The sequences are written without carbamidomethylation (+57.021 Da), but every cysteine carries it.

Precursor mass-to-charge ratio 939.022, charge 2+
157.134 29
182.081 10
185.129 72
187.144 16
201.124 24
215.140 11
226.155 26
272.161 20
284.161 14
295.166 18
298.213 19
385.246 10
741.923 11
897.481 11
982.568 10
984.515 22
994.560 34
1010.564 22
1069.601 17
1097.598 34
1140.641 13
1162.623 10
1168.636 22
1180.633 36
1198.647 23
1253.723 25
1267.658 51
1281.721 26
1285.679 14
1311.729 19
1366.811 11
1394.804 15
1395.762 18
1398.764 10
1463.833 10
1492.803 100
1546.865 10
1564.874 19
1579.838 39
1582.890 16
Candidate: IAISPKSADREIISTLY
Reliability: 99%
PTMs: none
Molecular formula: C84H141N21O27
Monoisotopic mass: 1876.0306 Da
Share of listed intensity explained: 76%
Bond coverage: 12 of 16
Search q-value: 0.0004
Taxon: Caenorhabditis elegans
Termini: one end was not made by the enzyme
Ions assigned: 157.134 [a2] | 182.081 [y1] | 185.129 [b2] | 187.144 [int. TL-CO] | 201.124 [int. IS] | 215.140 [int. TL] | 226.155 [int. PK] | 272.161 [int. AIS] | 295.166 [y2] | 298.213 [b3] | 385.246 [b4] | 994.560 [y8] | 1140.641 [a11] | 1162.623 [y10-H2O] | 1168.636 [b11] | 1180.633 [y10] | 1253.723 [a12] | 1267.658 [y11] | 1281.721 [b12] | 1366.811 [a13] | 1394.804 [b13] | 1395.762 [y12] | 1463.833 [b14-H2O] | 1492.803 [y13] | 1564.874 [b15-H2O] | 1579.838 [y14] | 1582.890 [b15]

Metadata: The sample was sourced from Caenorhabditis elegans. enzyme=chymotrypsin.